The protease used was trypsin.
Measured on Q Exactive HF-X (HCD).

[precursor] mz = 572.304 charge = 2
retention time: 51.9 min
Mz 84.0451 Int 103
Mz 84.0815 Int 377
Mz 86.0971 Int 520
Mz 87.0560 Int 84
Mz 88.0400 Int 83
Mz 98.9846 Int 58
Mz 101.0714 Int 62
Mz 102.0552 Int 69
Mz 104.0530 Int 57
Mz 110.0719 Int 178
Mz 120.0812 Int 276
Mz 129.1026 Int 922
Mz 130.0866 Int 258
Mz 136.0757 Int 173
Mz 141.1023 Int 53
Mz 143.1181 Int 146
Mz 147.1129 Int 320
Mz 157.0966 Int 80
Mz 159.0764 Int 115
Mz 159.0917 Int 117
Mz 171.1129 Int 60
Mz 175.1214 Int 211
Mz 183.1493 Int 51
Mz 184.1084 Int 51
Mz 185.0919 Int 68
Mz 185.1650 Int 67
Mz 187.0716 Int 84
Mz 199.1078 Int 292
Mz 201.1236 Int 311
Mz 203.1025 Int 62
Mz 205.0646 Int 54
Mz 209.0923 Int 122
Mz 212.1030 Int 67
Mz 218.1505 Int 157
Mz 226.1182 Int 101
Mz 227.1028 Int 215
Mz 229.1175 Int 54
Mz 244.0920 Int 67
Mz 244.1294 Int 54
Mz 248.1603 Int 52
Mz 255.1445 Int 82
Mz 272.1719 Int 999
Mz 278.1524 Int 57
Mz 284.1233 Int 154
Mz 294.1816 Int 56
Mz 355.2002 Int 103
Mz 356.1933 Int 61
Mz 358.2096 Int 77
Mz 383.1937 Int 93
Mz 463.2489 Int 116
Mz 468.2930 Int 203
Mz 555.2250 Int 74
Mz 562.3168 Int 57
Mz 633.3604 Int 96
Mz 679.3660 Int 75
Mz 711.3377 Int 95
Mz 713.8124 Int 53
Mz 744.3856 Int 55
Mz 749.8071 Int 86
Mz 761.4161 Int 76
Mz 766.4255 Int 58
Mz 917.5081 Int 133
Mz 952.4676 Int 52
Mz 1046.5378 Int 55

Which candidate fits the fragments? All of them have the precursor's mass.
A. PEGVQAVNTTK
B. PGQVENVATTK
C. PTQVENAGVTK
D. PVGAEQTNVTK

The answer is A.

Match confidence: very high, 99%
Peak assignments:
- 147.11: y1
- 248.16: y2
- 463.25: y4
- 562.32: y5
- 633.36: y6
- 761.42: y7
- 917.51: y9
- 1046.54: y10
- 227.10: b2
- 284.12: b3
- 383.19: b4
- 129.10: y1-H2O
- 130.09: y1-NH3
- 744.39: y7-NH3
- 209.09: b2-H2O
- 199.11: a2
- 355.20: a4
- 356.19: int(GVQA)
- 84.05: imm(E-H2O)
- 84.08: imm(K-NH3)
- 87.06: imm(N)
- 101.07: imm(Q)
- 102.06: imm(E)